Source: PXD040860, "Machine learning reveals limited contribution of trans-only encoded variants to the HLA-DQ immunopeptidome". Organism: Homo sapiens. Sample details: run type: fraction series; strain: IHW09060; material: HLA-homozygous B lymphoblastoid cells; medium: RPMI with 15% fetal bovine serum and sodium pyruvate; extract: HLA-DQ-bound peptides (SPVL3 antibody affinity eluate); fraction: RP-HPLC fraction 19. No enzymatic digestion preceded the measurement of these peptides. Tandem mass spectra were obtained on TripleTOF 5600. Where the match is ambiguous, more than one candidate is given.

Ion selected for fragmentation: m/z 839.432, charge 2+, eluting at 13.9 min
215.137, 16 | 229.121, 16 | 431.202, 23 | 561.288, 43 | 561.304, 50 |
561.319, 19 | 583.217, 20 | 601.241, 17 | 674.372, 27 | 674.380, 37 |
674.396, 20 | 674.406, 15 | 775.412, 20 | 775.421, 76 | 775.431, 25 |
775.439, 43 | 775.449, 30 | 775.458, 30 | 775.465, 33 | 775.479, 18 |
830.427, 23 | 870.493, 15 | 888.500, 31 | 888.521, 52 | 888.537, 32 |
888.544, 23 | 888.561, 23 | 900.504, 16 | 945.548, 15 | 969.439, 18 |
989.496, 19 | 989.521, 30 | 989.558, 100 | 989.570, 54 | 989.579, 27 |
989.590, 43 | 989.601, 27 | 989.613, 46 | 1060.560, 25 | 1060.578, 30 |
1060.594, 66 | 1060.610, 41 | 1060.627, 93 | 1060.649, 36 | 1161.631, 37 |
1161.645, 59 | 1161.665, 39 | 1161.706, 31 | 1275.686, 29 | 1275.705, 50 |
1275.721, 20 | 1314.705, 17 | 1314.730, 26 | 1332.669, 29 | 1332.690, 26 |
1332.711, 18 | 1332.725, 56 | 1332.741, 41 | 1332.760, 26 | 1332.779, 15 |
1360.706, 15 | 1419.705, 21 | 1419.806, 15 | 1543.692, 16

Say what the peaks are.
561.304 y5, 674.380 y6, 775.431 y7, 888.521 y8, 989.558 y9, 1060.594 y10, 1161.645 y11, 1275.686 y12, 1332.711 y13, 870.493 y8-H2O, 1314.705 y13-H2O, 830.427 precursor-H2O 2+

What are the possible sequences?
#1 GSNSGNTATLTISRVEA	99%